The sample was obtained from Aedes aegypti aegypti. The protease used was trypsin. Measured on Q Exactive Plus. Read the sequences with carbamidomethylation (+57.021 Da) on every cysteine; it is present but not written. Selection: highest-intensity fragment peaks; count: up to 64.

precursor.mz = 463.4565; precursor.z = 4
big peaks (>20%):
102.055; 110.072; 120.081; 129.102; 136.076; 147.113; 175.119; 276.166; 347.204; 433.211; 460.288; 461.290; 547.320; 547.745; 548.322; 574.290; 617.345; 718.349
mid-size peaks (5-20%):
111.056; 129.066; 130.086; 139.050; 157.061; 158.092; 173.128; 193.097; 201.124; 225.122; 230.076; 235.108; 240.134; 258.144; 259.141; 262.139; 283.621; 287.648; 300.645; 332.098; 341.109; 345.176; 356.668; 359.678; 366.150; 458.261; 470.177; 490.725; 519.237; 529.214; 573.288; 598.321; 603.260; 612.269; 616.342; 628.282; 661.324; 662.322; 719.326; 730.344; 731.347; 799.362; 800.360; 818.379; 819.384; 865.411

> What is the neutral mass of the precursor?
That works out to 1849.797 Da: (m/z − 1.00728) × 4.

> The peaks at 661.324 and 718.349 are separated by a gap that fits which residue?
The gap equals 57.025 and corresponds to glycine (G), which has a residue mass of 57.021.

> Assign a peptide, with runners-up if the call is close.
NNHYVEGGDFGNREDK 0.99

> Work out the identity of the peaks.
imm(E)	102.055
imm(H)	110.072
imm(F)	120.081
y_1-H2O	129.102
y_1-NH3	130.086
imm(Y)	136.076
y_1	147.113
int. GGD	230.076
y_2	262.139
y_6^2+	359.678
b_3	366.150
y_7^2+	433.211
y_8^2+	490.725
y_9^2+	519.237
b_4	529.214
y_10^2+	547.745
y_11-H2O^2+	603.260
y_11^2+	612.269
b_5	628.282
y_5	661.324
y_6	718.349
y_7	865.411

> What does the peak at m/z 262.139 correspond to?
For m/z 262.139, the assignment is y_2: the last 2 residues (DK), charge 1+.